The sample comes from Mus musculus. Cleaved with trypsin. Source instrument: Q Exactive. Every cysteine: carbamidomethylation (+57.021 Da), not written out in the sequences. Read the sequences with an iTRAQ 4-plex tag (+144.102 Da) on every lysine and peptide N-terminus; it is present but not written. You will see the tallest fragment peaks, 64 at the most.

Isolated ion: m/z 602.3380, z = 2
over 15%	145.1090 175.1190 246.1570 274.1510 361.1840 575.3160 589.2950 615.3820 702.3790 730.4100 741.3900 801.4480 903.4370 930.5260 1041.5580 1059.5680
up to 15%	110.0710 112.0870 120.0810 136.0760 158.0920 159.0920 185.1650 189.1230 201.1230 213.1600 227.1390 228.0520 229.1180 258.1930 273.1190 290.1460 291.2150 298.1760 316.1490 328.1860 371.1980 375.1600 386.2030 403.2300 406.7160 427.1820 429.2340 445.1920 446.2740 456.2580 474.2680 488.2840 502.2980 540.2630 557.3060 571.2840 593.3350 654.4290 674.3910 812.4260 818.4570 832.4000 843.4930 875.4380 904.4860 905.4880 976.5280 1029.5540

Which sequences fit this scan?
ESIDLVLDR
Posterior probability: 0.99

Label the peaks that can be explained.
175.1190 y(1) +R
290.1460 y(2) +D
403.2300 y(3) +L
502.2980 y(4) +V
615.3820 y(5) +L
730.4100 y(6) +D
843.4930 y(7) +I
930.5260 y(8) +S
274.1510 b(1) +E
361.1840 b(2) +S
474.2680 b(3) +I
589.2950 b(4) +D
702.3790 b(5) +L
801.4480 b(6) +V
1029.5540 b(8) +LD
158.0920 y(1)-NH3
273.1190 y(2)-NH3
386.2030 y(3)-NH3
456.2580 b(3)-H2O
571.2840 b(4)-H2O
246.1570 a(1)
446.2740 a(3)
593.3350 parent-H2O²⁺
185.1650 internal LV-CO
201.1230 internal SI
213.1600 internal LV
229.1180 internal ID
316.1490 internal SID
328.1860 internal DLV
429.2340 internal SIDL
112.0870 immonium R-NH3
145.1090 tag ion